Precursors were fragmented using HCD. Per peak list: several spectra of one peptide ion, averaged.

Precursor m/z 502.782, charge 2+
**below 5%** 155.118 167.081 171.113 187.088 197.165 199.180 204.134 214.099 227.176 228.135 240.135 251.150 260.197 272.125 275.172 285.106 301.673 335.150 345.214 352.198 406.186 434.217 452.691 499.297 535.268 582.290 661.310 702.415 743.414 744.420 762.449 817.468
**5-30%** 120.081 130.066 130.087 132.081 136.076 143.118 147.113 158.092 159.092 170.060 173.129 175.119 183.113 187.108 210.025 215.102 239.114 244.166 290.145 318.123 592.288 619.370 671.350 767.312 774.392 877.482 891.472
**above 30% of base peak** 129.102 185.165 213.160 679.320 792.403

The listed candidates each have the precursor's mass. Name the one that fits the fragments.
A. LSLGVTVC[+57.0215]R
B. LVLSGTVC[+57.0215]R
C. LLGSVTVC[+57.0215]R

Option B.

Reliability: high, 99%
Labelled peaks: y1-NH3 at 158.092; y1 at 175.119; a2 at 185.165; b2 at 213.160; y2-NH3 at 318.123; y2 at 335.150; y3 at 434.217; y4 at 535.268; y5 at 592.288; y6-H2O at 661.310; y6 at 679.320; y7-H2O at 774.392; y7 at 792.403; y8 at 891.472